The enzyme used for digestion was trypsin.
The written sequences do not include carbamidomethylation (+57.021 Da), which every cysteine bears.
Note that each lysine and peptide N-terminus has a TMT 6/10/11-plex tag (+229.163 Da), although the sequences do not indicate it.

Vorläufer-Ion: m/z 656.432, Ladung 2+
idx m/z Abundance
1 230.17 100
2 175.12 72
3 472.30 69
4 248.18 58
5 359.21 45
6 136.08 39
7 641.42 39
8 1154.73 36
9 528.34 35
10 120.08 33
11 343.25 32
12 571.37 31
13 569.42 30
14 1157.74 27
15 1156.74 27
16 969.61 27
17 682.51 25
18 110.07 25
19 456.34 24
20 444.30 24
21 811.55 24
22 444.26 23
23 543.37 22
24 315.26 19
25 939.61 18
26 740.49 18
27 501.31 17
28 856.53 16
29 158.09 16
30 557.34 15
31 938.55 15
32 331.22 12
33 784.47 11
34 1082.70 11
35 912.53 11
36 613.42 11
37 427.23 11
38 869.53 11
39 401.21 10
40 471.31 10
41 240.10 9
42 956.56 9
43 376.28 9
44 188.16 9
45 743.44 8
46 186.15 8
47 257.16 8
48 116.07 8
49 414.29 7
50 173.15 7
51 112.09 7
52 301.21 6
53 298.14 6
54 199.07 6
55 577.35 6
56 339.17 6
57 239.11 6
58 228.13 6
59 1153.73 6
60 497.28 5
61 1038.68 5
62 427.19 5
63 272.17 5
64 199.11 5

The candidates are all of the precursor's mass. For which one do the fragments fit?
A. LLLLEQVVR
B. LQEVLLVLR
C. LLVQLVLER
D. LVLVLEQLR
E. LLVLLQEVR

A fits best. The number of matched b and y ions is 12 for A, 4 for B, 5 for C, 3 for D and 6 for E.

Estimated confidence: 99%
Fragment annotation: 112.09 is imm R-NH3, 158.09 is y1-NH3, 175.12 is y1, 230.17 is intact tag, 257.16 is y2-NH3, 315.26 is a1, 343.25 is b1, 456.34 is b2, 501.31 is y4, 569.42 is b3, 682.51 is b4, 743.44 is y6, 811.55 is b5, 856.53 is y7, 939.61 is b6, 969.61 is y8, 1038.68 is b7
Likely also present: AGLGLVESVQQVLPTAR/3 at m/z 656.39, with 444.26 is y4, 471.31 is b3, 528.34 is b4, 557.34 is y5, 641.42 is b5, 740.49 is b6, 784.47 is y7, 869.53 is b7, 912.53 is y8, 956.56 is b8